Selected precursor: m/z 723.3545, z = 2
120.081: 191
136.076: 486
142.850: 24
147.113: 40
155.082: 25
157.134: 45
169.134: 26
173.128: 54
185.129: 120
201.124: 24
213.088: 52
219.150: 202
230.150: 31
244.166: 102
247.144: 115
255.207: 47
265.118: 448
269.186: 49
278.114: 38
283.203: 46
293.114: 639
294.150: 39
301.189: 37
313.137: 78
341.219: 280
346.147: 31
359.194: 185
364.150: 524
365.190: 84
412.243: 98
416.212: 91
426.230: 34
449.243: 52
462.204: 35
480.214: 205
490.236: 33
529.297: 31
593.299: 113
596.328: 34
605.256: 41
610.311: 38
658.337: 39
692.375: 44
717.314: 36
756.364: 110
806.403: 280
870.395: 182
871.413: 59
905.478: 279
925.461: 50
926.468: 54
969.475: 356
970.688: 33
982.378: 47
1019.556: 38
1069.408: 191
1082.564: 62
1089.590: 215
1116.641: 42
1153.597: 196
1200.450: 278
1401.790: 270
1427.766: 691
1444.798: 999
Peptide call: YEALVNYIDAM(ox)K
Estimated confidence: near certain
Molecular formula: C65H100N14O21S
Precursor error: +2.5 ppm
Explained intensity: 42%
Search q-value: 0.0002
Source protein: Pyrimidodiazepine synthase-like (LOC113501099, A0A7E5WB72)
Species: Trichoplusia ni
Order not fixed by the main ion series: Y1-E2, V5-N6
Peaks accounted for: immonium Y (136.076); y1 (147.113); y2-CH4SO (230.150); a2 (265.118); b2 (293.114); y2 (294.150); y3-CH4SO (301.189); b3 (364.150); y3 (365.190); y4-H2O (462.204); y4 (480.214); y5-CH4SO (529.297); y5 (593.299); y6 (756.364); y7-CH4SO (806.403); y8-CH4SO (905.478); y8 (969.475); y9 (1082.564); y10 (1153.597)

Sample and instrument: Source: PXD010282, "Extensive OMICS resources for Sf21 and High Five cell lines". Species listed for the study: Spodoptera frugiperda and Trichoplusia ni. Conditions of this sample: strain: High Five; material: cells; extract: tryptic peptides, high pH reversed-phase prefractionated; method: MaxQuant Andromeda peak list, HCD FTMS. The peptides result from digestion with trypsin. Peaks come from MaxQuant's processed lists, in which most multiply charged fragments are given as 1+.